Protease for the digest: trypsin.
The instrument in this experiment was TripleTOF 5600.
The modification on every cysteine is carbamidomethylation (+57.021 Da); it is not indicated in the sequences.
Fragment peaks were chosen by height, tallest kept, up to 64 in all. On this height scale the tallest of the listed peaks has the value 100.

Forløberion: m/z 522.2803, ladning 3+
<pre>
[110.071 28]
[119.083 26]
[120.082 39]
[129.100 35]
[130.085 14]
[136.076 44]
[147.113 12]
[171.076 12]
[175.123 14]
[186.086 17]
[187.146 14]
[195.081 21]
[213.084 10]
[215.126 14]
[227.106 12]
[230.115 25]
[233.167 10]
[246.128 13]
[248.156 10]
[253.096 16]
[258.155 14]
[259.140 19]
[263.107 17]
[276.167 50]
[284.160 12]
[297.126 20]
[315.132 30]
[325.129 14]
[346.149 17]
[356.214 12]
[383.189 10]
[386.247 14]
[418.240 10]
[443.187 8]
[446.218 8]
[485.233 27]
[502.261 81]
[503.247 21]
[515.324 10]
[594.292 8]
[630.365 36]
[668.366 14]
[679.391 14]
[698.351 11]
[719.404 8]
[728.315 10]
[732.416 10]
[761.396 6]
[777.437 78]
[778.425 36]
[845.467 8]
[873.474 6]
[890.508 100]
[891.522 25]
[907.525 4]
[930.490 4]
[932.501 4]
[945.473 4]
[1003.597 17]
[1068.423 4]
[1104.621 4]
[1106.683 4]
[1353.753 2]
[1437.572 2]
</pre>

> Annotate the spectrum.
y2+ +TR: 276.167
y4+ +PE: 502.261
y5+ +K: 630.365
y6+ +F: 777.437
y7+ +I: 890.508
y8+ +I: 1003.597
y9+ +T: 1104.621
y12++ +SGS: 668.366
b2+ +TQ: 230.115
y2-H2O+: 258.155
y2-NH3+: 259.140
y4-NH3+: 485.233
y7-NH3+: 873.474
b2-NH3+: 213.084
b5-H2O+: 443.187
F immonium: 120.082

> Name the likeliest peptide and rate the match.
TQSGSTIIFKPETR
Est. probability: 99%